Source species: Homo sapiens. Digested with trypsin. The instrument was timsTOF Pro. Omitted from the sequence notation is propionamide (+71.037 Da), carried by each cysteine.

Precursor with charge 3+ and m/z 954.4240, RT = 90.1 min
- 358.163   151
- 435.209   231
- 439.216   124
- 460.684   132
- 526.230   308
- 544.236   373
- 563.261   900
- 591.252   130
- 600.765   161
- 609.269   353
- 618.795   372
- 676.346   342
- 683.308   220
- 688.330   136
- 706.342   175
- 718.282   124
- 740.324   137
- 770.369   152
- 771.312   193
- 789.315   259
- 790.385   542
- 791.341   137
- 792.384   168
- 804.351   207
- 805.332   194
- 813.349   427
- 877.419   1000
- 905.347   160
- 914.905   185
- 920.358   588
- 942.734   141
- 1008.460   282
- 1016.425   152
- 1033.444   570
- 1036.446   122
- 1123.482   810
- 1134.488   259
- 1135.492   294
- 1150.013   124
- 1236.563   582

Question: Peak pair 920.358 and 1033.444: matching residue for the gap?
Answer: The spacing of 113.086 matches leucine or isoleucine (L/I), whose residue mass is 113.084.

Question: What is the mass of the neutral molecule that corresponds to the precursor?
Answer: Neutral mass: 2860.250 Da; formula: (m/z − 1.00728) × 3.

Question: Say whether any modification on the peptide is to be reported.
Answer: No.

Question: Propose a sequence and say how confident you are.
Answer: EAQNTCAMLTTFNEIDMSNIQEMR [secure, 99%]

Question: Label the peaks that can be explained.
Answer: 877.42 y7+ | 563.26 y4+ | 1123.48 y9+ | 920.36 b8+ | 1236.56 y10+ | 1033.44 b9+ | 790.39 y6+ | 544.24 b5+ | 618.80 y10++ | 676.35 y5+ | 526.23 b5-H2O+ | 1135.49 b10+ isotope | 1008.46 y8+ | 1134.49 b10+ | 789.32 b7+ | 435.21 y3+ | 683.31 y11++ | 771.31 b7-H2O+ | 914.91 y15++ | 1016.43 b9-NH3+ | 358.16 int. EID | 740.32 y12++ | 439.22 y7++ | 718.28 b6+

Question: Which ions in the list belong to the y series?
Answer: y3, y4, y5, y6, y7, y8, y9, y10, y11, y12 and y15.

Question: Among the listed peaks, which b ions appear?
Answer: b5, b6, b7, b8, b9 and b10.